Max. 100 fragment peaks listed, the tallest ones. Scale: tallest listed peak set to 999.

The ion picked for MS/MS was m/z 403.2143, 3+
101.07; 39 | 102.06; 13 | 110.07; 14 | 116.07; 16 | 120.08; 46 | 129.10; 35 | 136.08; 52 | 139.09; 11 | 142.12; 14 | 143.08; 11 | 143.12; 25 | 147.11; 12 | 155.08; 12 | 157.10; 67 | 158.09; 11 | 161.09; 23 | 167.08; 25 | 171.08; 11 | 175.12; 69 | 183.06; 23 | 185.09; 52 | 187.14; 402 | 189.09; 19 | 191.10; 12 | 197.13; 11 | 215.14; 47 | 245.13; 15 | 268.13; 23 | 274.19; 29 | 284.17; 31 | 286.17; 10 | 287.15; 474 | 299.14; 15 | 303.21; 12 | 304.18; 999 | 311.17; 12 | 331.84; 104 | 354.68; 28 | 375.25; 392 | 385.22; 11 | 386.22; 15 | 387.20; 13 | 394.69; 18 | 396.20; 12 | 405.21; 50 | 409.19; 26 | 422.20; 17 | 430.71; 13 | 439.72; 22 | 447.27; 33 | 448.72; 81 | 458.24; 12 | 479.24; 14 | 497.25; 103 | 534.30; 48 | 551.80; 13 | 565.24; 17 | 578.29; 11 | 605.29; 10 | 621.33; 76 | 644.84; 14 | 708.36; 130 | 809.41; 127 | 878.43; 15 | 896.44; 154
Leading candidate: TLPSTSSSGSKR (0.99)
Modified residues: none
Molecular formula: C48H86N16O20
Theoretical neutral mass: 1206.6204 Da
Precursor mass error: +0.5 ppm
Intensity explained: 36%
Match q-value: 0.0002
Measured neutral mass: 1206.621 Da
Residues the ladder does not order: T1-L2, G9-S10
Matched peaks:
175.12: y1
303.21: y2
447.27: y4
534.30: y5
621.33: y6
311.17: y6^2
708.36: y7
354.68: y7^2
809.41: y8
405.21: y8^2
896.44: y9
448.72: y9^2
497.25: y10^2
331.84: y10^3
215.14: b2
158.09: y1-17
396.20: y8-18^2
878.43: y9-18
439.72: y9-18^2
197.13: b2-18
187.14: a2

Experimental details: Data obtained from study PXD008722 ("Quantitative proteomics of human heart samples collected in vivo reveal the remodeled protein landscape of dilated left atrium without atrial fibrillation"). The sample derives from Homo sapiens. The sample: material: right atrium biopsy; clinical group: mitral valve regurgitation; fraction: 6. Cleaved with trypsin. Data were collected with HCD fragmentation on Q Exactive.